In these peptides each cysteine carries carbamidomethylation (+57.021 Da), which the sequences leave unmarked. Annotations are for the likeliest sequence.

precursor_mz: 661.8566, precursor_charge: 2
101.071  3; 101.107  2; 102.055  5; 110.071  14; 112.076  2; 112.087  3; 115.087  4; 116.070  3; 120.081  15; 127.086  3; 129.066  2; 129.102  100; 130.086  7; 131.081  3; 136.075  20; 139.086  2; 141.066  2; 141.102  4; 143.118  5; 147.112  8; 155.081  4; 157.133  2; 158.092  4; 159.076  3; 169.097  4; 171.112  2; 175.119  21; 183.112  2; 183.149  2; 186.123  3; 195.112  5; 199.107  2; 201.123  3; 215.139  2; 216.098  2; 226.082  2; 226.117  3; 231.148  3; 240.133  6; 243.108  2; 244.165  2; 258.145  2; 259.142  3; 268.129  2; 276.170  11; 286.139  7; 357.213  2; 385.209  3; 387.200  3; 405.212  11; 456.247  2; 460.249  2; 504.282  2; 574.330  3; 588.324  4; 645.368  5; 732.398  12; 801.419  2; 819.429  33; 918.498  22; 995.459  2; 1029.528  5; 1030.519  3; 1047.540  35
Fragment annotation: {"y1 +R": 175.12, "y5": 574.33, "y6 +A": 645.37, "y7 +S": 732.40, "y8 +S": 819.43, "y9 +V": 918.50, "y10 +E": 1047.54, "y11++ +K": 588.32, "b2 +FK": 276.17, "b3 +E": 405.21, "b4 +V": 504.28, "y1-NH3": 158.09, "y8-H2O": 801.42, "y10-H2O": 1029.53, "y10-NH3": 1030.52, "b2-NH3": 259.14, "b3-H2O": 387.20, "int SA-CO": 131.08, "int SA-H2O": 141.07, "int SA": 159.08, "int TN": 216.10, "int KE-H2O": 240.13, "int KE": 258.15, "int KEV": 357.21, "Imm-K": 101.11, "Imm-E": 102.06, "Imm-R-NH3": 112.09, "Imm-F": 120.08}
Candidate peptides:
1. FKEVSSATNALR (0.99)
PTMs: none
Formula: C57H95N17O19
Monoisotopic mass: 1321.6990 Da
Precursor error: -0.3 ppm
Bonds covered: 8 of 11
Source protein: U1 small nuclear ribonucleoprotein A (SNRPA, P09012)
Measured neutral mass: 1321.699 Da

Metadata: organism=Homo sapiens. Sample details: material: peripheral blood mononuclear cells; treatment: untreated control; extract: nuclear proteins; method: Q Exactive LC-MS/MS. The technique used to fragment the peptides was HCD.